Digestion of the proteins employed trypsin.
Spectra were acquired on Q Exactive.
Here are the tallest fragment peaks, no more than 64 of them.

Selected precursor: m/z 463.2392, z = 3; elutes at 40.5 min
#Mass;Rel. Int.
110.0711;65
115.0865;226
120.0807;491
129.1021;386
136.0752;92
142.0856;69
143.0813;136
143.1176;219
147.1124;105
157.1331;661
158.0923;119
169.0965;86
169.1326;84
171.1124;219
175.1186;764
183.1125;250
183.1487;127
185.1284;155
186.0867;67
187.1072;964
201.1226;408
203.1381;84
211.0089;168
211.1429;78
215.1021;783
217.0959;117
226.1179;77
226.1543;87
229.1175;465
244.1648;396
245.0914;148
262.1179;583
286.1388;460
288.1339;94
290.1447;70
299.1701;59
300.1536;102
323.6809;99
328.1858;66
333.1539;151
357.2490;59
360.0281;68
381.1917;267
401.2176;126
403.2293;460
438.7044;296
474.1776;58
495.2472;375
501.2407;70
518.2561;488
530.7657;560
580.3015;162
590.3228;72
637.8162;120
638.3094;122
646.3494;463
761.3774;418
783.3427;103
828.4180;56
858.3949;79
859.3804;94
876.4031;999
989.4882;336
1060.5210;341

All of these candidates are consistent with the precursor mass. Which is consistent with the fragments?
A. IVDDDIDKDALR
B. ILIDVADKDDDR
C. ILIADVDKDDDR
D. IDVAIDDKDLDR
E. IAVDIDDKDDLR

D (IDVAIDDKDLDR). Per candidate, the matched b and y ions number 5 for A, 3 for B, 3 for C, 18 for D and 13 for E.

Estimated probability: 0.99
Annotation: y1 +R at 175.1186, y2 +D at 290.1447, y3 +L at 403.2293, y4 +D at 518.2561, y5 +K at 646.3494, y5^2 at 323.6809, y6 +D at 761.3774, y6^2 at 381.1917, y7 +D at 876.4031, y7^2 at 438.7044, y8 +I at 989.4882, y8^2 at 495.2472, y9 +A at 1060.5210, y9^2 at 530.7657, y10^2 +V at 580.3015, y11^2 +D at 637.8162, b2 +ID at 229.1175, b3 +V at 328.1858, y1-NH3 at 158.0923, y7-H2O at 858.3949, y7-NH3 at 859.3804, a2 at 201.1226, internal VA-CO at 143.1176, internal AI-CO at 157.1331, internal VA at 171.1124, internal AI at 185.1284, internal DV-CO at 187.1072, internal DV at 215.1021, internal DVA at 286.1388, internal AID at 300.1536